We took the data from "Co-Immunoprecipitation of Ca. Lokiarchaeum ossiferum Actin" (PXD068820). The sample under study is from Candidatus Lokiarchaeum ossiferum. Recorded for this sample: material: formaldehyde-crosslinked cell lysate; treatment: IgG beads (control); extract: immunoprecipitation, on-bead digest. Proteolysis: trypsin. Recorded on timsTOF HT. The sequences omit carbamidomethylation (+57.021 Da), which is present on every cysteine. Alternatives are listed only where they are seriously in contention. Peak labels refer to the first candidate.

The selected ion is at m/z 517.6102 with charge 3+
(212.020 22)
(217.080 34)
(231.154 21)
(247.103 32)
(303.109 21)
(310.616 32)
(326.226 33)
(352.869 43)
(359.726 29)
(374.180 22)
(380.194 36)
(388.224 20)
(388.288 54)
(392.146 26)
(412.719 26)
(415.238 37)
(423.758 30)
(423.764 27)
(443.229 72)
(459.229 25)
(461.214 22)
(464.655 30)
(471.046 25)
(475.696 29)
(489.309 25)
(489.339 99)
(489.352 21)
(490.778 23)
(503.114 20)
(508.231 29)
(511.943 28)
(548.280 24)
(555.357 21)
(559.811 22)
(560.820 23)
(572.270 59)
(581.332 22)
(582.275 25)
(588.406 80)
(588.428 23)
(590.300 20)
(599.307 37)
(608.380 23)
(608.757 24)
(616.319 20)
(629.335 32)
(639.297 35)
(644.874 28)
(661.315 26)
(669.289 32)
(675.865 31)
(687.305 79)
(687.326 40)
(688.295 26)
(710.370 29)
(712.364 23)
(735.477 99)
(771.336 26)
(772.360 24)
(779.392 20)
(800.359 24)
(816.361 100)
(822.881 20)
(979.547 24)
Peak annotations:
* 388.29 = y3
* 489.34 = y4
* 588.41 = y5
* 735.48 = y6
* 979.55 = y8
* 443.23 = b4
* 572.27 = b5
* 687.31 = b6
* 816.36 = b7
* 582.28 = b10^2
* 359.73 = y6-NH3^2
* 423.76 = y7-H2O^2
* 669.29 = b6-H2O
* 511.94 = p-NH3^3
* 392.15 = internal N[Deamidated]EF
Putative IDs:
* RTNAEN[Deamidated]EFVTIKK (0.99)
Mods: deamidation on N6
Calculated monoisotopic mass: 1549.8100 Da
Error: -0.8 ppm
Share of listed intensity explained: 39%
Cleavages seen: 7 of 12
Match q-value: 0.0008
Protein: Keratin, type II cytoskeletal 1 (KRT1, P04264)
Residues: 277-289
Protein's organism: Homo sapiens
Observed mass: 1549.809 Da
Stretches of unproven order: R1-A4, I11-K13